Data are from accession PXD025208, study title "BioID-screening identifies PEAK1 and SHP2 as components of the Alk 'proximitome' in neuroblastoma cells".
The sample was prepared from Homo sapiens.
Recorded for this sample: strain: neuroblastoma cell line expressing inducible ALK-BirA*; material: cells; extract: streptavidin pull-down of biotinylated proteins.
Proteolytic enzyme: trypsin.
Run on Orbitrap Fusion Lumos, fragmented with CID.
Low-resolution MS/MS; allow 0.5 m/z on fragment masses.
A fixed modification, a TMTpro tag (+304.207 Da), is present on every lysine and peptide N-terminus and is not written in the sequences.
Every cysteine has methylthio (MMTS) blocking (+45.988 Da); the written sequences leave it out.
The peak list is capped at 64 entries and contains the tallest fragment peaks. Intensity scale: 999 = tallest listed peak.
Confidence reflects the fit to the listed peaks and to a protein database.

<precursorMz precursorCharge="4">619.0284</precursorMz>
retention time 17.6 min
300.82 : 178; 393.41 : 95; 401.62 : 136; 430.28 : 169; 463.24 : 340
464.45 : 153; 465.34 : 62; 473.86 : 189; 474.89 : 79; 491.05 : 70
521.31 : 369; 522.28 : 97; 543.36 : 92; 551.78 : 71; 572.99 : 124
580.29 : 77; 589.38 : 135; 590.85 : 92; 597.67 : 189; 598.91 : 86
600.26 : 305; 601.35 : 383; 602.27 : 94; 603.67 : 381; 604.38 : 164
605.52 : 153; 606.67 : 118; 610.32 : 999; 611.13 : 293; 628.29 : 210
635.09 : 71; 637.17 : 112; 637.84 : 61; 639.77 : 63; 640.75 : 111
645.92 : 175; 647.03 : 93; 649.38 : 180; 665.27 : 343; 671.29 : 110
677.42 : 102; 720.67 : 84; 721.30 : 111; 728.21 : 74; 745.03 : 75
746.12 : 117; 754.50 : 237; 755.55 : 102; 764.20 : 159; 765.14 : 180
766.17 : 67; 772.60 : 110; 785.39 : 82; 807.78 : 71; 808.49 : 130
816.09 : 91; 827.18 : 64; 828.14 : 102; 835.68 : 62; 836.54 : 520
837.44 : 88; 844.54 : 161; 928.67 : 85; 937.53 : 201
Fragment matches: 300.82: y6++; 430.28: b5++; 463.24: y5; 473.86: b6++; 521.31: b2; 522.28: b2 M+1; 589.38: b9++; 600.26: y6; 639.77: y13-H2O++; 649.38: b3; 677.42: y14++; 728.21: y7; 785.39: y8; 807.78: y17++; 836.54: y18++; 937.53: b16++
Best match: SEQH(ox)GSSSGSSSSYGQHGSGSR - 0.70
Neutral mass: 2472.084 Da